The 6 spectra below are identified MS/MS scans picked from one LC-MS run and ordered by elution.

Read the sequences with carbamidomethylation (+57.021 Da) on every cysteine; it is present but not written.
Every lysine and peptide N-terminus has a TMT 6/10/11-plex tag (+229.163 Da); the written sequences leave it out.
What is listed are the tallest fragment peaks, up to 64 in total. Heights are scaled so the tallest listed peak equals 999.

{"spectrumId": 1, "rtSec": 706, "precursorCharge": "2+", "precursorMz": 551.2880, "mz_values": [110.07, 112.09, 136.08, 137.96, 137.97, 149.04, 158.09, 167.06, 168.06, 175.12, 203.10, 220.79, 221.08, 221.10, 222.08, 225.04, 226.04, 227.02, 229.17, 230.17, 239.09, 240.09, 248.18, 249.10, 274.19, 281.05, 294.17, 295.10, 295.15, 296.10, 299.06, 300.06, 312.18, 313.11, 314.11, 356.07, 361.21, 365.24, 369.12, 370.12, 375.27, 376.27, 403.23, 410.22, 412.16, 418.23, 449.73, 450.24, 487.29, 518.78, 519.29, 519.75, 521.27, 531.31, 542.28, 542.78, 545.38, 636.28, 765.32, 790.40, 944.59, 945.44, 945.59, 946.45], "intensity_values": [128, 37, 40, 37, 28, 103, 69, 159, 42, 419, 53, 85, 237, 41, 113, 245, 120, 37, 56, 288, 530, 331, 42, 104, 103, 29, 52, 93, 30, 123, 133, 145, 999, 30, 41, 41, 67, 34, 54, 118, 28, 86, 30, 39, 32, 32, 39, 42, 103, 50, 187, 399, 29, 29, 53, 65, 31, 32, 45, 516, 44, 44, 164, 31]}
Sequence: MGIGSDHR
Confidence: 95%
Could also be: none in contention
Modifications: only the fixed ones; Intensity explained: 37%; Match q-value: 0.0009; Taxon: Oceanidesulfovibrio marinus; Residues whose order the peaks leave open: G4-D6
Assigned peaks: immonium H 110.07, immonium R-NH3 112.09, y1-NH3 158.09, y1 175.12, intact tag 230.17, y2-H2O 294.17, y2-NH3 295.15, y2 312.18, b1 361.21, b2 418.23, b3 531.31, parent-H2O(2+) 542.28, parent-NH3(2+) 542.78, b6 790.40

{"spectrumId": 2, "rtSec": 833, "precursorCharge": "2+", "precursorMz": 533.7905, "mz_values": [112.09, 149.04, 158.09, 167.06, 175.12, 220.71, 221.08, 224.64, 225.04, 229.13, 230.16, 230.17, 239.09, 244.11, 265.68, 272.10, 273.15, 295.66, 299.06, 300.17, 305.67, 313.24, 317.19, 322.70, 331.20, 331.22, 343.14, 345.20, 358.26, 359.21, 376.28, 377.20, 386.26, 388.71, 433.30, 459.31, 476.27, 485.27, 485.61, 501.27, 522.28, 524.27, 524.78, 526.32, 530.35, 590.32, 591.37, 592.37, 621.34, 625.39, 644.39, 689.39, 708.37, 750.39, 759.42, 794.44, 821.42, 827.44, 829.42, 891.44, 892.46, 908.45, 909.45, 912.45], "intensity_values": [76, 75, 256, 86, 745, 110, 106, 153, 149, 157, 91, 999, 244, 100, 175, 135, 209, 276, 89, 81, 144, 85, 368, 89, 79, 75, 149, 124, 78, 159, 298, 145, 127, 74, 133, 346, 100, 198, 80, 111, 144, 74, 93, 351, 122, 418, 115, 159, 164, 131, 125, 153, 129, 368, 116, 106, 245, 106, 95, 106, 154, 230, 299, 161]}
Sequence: EYVEAAR
Confidence: 99%
Could also be: none in contention
Modifications: only the fixed ones; Intensity explained: 37%; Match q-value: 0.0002; Taxon: Oceanidesulfovibrio marinus; Residues whose order the peaks leave open: none
Assigned peaks: immonium R-NH3 112.09, y1-NH3 158.09, y1 175.12, y2-NH3 229.13, intact tag 230.17, y3-NH3 300.17, y3 317.19, a1 331.22, b1 359.21, b2 522.28, parent-H2O(2+) 524.78, b3 621.34, y6 708.37, b4 750.39, b5 821.42, b6 892.46

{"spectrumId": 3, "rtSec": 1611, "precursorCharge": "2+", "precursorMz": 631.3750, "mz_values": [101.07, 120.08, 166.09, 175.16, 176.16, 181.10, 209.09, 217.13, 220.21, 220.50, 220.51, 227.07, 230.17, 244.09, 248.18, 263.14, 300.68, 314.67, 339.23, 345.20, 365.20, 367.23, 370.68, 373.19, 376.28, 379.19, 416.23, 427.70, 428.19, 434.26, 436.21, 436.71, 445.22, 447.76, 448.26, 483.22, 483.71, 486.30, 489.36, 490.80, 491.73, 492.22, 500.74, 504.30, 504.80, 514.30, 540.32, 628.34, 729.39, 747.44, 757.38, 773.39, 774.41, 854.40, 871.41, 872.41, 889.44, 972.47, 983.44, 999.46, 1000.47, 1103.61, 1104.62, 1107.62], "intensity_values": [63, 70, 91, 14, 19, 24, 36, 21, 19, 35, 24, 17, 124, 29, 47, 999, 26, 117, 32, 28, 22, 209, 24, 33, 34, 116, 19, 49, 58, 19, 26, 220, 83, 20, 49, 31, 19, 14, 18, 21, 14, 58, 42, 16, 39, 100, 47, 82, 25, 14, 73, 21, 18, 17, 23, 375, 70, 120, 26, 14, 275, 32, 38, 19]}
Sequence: DAVEELK
Confidence: 90%
Could also be: none in contention
Modifications: only the fixed ones; Intensity explained: 6%; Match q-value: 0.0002; Residues whose order the peaks leave open: none
Assigned peaks: intact tag 230.17, b1 345.20, y1 376.28, b2 416.23, y2 489.36, y4 747.44, b5 773.39

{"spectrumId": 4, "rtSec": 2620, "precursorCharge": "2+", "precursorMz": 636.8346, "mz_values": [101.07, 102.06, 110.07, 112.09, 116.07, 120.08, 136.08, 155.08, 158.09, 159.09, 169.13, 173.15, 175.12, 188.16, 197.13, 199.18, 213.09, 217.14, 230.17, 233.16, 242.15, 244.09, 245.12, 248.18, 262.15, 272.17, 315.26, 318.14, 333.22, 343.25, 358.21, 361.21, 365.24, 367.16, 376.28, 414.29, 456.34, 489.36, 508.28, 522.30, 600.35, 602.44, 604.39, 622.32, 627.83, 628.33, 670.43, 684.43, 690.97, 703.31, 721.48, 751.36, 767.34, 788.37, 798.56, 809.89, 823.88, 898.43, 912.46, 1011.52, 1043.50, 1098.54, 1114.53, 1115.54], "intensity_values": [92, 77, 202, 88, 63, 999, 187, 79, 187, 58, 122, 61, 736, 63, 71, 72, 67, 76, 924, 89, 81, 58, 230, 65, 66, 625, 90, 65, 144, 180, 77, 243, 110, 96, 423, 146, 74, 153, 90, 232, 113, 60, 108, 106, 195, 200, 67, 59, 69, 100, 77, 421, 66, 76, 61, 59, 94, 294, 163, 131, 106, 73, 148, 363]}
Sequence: MFNEFLSR
Confidence: 99%
Could also be: none in contention
Modifications: only the fixed ones; Intensity explained: 53%; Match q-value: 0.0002; Taxon: Oceanidesulfovibrio marinus; Residues whose order the peaks leave open: none
Assigned peaks: immonium E 102.06, immonium R-NH3 112.09, immonium F 120.08, y1-NH3 158.09, y1 175.12, intact tag 230.17, int NE 244.09, y2-NH3 245.12, y2 262.15, a1 333.22, y3-NH3 358.21, b1 361.21, b2 508.28, y4 522.30, b3 622.32, parent-H2O(2+) 627.83, parent-NH3(2+) 628.33, b4 751.36, b5 898.43, y7 912.46, b6 1011.52, b7 1098.54

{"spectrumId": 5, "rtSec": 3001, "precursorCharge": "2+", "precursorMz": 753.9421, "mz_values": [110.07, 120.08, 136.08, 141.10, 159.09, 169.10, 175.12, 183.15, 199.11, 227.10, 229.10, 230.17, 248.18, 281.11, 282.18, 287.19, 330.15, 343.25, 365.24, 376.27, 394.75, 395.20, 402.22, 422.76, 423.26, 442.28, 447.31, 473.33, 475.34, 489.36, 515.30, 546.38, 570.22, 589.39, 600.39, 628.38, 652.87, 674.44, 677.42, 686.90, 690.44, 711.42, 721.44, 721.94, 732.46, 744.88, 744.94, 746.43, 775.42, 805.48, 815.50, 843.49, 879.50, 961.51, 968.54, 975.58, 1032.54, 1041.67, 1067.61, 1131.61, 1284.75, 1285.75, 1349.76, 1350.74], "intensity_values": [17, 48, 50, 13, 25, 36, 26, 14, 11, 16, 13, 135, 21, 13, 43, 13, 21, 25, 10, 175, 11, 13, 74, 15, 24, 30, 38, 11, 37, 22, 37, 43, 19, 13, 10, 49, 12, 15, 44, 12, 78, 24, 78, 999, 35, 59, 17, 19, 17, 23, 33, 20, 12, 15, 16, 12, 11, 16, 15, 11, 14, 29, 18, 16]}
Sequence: GDLLM[Oxidation]WAVK
Confidence: 99%
Could also be: none in contention
Modifications: oxidation on M5; Intensity explained: 64%; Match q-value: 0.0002; Taxon: Oceanidesulfovibrio marinus; Residues whose order the peaks leave open: none
Assigned peaks: immonium W 159.09, intact tag 230.17, b1 287.19, y1 376.27, b2 402.22, y2 475.34, b3 515.30, y3 546.38, a4 600.39, b4 628.38, b5-CH4SO 711.42, parent-CH4SO(2+) 721.94, y4 732.46, parent-H2O(2+) 744.94, b5 775.42, y5-CH4SO 815.50, y5 879.50, b6 961.51, b7-CH4SO 968.54, b7 1032.54, y7-CH4SO 1041.67, b8-CH4SO 1067.61, b8 1131.61

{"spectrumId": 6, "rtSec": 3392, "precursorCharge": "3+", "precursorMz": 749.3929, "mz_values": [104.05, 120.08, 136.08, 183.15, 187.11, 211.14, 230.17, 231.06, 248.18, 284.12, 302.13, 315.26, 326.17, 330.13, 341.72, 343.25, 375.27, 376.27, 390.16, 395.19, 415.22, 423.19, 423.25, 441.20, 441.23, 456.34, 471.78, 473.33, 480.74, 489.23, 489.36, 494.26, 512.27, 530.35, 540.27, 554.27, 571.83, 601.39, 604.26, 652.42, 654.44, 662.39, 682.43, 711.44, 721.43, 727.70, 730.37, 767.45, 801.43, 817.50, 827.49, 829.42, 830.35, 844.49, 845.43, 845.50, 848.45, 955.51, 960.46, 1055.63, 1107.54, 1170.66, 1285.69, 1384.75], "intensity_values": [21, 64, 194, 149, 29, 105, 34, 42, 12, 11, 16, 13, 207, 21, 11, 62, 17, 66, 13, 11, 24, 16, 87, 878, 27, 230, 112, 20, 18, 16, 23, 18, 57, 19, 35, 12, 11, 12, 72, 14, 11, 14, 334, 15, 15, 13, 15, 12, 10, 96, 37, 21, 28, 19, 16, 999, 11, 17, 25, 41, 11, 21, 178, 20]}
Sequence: AEAQAEMFLAGMDYIK
Confidence: 90%
Could also be: none in contention
Modifications: only the fixed ones; Intensity explained: 11%; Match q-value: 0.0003; Residues whose order the peaks leave open: A1-E6, L9-A10, G11-M12
Assigned peaks: immonium M 104.05, immonium F 120.08, immonium Y 136.08, intact tag 230.17, y1 376.27, y2 489.36, y3 652.42, y4 767.45, a6 801.43, b6 829.42, y6 955.51, b7 960.46, b8 1107.54

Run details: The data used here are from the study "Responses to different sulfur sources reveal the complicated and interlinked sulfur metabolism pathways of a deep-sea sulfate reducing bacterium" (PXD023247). Origin (species): Oceanidesulfovibrio marinus. Sample details: run type: fraction series; strain: CS1; material: cells. Digestion enzyme: trypsin. MS/MS on Q Exactive Plus, fragmentation by HCD.